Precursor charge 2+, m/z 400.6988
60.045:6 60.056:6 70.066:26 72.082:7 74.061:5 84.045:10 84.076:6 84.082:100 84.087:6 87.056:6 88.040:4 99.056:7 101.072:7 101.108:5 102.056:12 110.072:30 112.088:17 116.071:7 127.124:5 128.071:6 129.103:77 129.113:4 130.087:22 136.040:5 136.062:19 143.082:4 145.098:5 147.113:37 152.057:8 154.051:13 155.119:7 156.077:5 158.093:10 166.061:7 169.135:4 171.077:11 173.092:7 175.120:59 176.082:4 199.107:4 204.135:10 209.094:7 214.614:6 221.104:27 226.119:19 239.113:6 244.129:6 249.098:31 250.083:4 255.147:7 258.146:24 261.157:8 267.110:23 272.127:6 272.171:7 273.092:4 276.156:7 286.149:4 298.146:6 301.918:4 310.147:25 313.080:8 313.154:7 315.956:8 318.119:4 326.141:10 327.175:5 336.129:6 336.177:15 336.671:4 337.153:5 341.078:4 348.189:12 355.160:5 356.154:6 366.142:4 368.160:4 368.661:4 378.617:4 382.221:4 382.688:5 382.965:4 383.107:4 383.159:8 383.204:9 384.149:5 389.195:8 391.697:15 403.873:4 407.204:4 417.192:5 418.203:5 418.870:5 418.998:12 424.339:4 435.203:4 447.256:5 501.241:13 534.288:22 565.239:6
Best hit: EHSVSNK
Assignment confidence: confident, 99%
Modified residues: none; Elemental formula: C32H53N11O13; Error: +0.8 ppm; Intensity explained: 43%; Backbone bonds with an ion: 6 of 6; Protein: Transcription termination factor 2 (TTF2, Q9UNY4); Observed mass: 799.383 Da; Residues the ladder does not order: none
Fragment assignments:
60.045,Imm-S
72.082,Imm-V
84.045,Imm-E-H2O
84.082,Imm-K-NH3
87.056,Imm-N
101.108,Imm-K
102.056,a1
110.072,Imm-H
129.103,y1-H2O
130.087,y1-NH3
147.113,y1
239.113,a2
244.129,y2-NH3
249.098,b2-H2O
261.157,y2
267.110,b2
327.175,y6-H2O++
336.129,b3-H2O
336.177,y6++
348.189,y3
391.697,p-H2O++
435.203,b4-H2O
447.256,y4
534.288,y5

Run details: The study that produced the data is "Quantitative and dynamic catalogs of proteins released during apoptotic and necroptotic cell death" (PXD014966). Organism(s): Homo sapiens. Protease for the digest: trypsin. MS/MS fragmentation: HCD.